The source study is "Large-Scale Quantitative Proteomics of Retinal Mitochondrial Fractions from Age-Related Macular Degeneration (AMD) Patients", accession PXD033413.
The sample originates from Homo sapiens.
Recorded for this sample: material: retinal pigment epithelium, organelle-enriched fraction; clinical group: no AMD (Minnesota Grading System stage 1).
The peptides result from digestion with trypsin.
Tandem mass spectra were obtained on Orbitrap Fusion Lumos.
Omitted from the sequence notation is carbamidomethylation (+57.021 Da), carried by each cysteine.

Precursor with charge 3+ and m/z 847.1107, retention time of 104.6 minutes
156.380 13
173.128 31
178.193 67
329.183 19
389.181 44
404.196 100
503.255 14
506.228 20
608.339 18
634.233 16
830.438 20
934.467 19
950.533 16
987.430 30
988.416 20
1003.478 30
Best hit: SIQPYQIPITGPAAVTSQSPVPCK (tentative)
Measured neutral mass: 2538.310 Da
Fragment annotation:
404.196 → y(3)+
1003.478 → y(9)+
329.183 → b(3)+
830.438 → b(7)+
173.128 → a(2)+
389.181 → internal-QPY